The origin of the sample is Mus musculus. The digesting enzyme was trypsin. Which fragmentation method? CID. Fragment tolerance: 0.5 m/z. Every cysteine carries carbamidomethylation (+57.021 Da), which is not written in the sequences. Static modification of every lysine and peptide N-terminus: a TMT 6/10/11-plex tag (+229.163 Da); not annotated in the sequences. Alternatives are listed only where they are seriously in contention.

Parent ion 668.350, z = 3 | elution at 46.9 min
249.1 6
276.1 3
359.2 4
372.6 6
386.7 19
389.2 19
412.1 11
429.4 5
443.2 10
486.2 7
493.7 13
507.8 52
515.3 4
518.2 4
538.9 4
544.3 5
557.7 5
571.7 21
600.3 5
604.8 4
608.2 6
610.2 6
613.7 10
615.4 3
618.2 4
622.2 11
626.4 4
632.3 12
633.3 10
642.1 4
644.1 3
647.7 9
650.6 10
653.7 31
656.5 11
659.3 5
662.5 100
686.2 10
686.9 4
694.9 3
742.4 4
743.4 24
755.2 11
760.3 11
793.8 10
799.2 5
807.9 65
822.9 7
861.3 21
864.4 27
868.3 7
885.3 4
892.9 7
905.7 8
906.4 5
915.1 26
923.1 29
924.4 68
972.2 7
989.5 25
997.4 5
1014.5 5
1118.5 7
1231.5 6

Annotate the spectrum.
* 276.1 = y2 +TR
* 389.2 = y3 +L
* 518.2 = y4 +E
* 632.3 = y5 +N
* 760.3 = y6 +Q
* 861.3 = y7 +T
* 989.5 = y8 +Q
* 1118.5 = y9 +E
* 1231.5 = y10 +L
* 822.9 = y13++ +RQE
* 359.2 = b1 +E
* 515.3 = b2 +R
* 386.7 = b4++ +QE
* 885.3 = b5 +L
* 443.2 = b5++
* 1014.5 = b6 +E
* 507.8 = b6++
* 571.7 = b7++ +Q
* 622.2 = b8++ +T
* 686.2 = b9++ +Q
* 743.4 = b10++ +N
* 807.9 = b11++ +E
* 864.4 = b12++ +L
* 915.1 = b13++ +T
* 742.4 = y6-H2O
* 486.2 = y8-H2O++
* 868.3 = b5-NH3
* 997.4 = b6-NH3
* 615.4 = a3
* 613.7 = b8-NH3++ or b8-H2O++
* 662.5 = parent-H2O+++

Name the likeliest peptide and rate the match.
ERQELEQTQNELTR
Confidence in the match: secure

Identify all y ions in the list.
y2, y3, y4, y5, y6, y7, y8, y9, y10 and y13.

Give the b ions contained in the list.
b1, b2, b4, b5, b6, b7, b8, b9, b10, b11, b12 and b13.

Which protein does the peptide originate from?
Kinesin-like protein KIF3B (Kif3b, Q61771), residues 565 to 578.